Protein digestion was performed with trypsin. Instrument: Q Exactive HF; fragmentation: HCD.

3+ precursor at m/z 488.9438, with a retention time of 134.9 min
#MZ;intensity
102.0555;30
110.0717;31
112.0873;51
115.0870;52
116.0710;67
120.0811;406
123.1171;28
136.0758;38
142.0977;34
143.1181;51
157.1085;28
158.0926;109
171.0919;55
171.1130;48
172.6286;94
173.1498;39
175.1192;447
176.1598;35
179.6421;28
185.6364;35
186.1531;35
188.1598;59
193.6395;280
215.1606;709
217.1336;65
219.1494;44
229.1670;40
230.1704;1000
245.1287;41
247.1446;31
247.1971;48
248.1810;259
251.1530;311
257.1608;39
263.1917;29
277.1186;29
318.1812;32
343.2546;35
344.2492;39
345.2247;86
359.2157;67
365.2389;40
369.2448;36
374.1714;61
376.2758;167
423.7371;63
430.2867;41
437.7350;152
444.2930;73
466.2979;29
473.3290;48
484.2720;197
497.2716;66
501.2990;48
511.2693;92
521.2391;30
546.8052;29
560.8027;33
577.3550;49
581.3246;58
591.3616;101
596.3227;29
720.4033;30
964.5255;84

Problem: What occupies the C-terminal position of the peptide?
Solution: Arginine, R.

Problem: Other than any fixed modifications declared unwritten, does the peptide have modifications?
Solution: Yep: a TMT 6/10/11-plex tag on the N-terminus.

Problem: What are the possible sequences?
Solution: [+229.1629]-RDPFEFVAVR
How sure: firm

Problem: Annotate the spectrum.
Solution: intact tag = 230.1704, y1 = 175.1192, imm F = 120.0811, b2(2+) = 251.1530, b1(2+) = 193.6395, b2-NH3 = 484.2720, b5(2+) = 437.7350, y1-NH3 = 158.0926, y5 = 591.3616, b6(2+) = 511.2693, y3 = 345.2247, y8 = 964.5255, y4 = 444.2930, internal PFE = 374.1714, b3-NH3 = 581.3246, imm R-NH3 = 112.0873, b2 = 501.2990, y2-NH3 = 257.1608, b7(2+) = 560.8027, internal FVA = 318.1812, internal PFEF = 521.2391, y6 = 720.4033, imm E = 102.0555, b8(2+) = 596.3227, y1-H2O = 157.1085

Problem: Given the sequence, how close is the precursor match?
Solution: The calculated m/z is 488.9435, so the error is +0.5 ppm.

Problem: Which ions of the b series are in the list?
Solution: b1, b2, b5, b6, b7 and b8.